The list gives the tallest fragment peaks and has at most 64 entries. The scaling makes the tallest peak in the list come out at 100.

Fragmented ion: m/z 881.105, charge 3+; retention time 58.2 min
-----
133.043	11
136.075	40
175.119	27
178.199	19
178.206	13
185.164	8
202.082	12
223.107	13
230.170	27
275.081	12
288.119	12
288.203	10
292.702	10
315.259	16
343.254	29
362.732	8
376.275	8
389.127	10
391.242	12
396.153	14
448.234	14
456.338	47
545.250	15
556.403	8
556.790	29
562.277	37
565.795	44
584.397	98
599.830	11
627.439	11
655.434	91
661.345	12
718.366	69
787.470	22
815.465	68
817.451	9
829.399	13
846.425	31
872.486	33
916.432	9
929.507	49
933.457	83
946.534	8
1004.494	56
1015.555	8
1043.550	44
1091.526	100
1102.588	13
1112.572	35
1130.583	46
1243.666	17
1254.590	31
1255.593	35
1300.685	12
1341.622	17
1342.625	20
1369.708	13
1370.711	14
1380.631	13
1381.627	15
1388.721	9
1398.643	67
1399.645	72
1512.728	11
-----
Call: [TMT6plex]-ILQAC[Carbamidomethyl]GGNSLGSYSASQGVNC[Carbamidomethyl]IR (confidence 0.99)
Modifications: a TMT 6/10/11-plex tag on the N-terminus, carbamidomethylation on C5 and carbamidomethylation on C21; Explained intensity: 86%; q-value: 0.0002; Source protein: Alanine aminotransferase 2 (Gpt2, Q8BGT5); Position in protein: 138-160; Species: Mus musculus; Precursor neutral mass: 2640.293 Da; Order not fixed by the main ion series: none
Fragment matches: 133.043 [Imm-C(cam)] | 136.075 [Imm-Y] | 175.119 [y1] | 202.082 [int(NS)] | 230.170 [cleaved tag] | 275.081 [int(NC[Carbamidomethyl])] | 288.203 [y2] | 315.259 [a1] | 343.254 [b1] | 448.234 [y3] | 456.338 [b2] | 545.250 [y4-17] | 556.403 [a3] | 562.277 [y4] | 584.397 [b3] | 627.439 [a4] | 655.434 [b4] | 661.345 [y5] | 718.366 [y6] | 787.470 [a5] | 815.465 [b5] | 829.399 [y7-17] | 846.425 [y7] | 872.486 [b6] | 916.432 [y8-17] | 929.507 [b7] | 933.457 [y8] | 1004.494 [y9] | 1015.555 [a8] | 1043.550 [b8] | 1091.526 [y10] | 1102.588 [a9] | 1112.572 [b9-18] | 1130.583 [b9] | 1243.666 [b10] | 1254.590 [y11] | 1255.593 [y11 isotope] | 1300.685 [b11] | 1341.622 [y12] | 1342.625 [y12 isotope] | 1369.708 [b12-18] | 1370.711 [b12-18 isotope] | 1380.631 [y13-18] | 1381.627 [y13-17] | 1398.643 [y13] | 1399.645 [y13 isotope]

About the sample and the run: Sample from Mus musculus. Sample conditions: run type: fraction series; material: liver; genotype: Hlcs floxed; time: 24 h fasted; tmt mix: eGFP-injected control and iCre-injected Hlcs liver knockout; fraction: 7. The proteins underwent trypsin digestion. How were the spectra acquired? On Orbitrap Fusion Lumos, using HCD.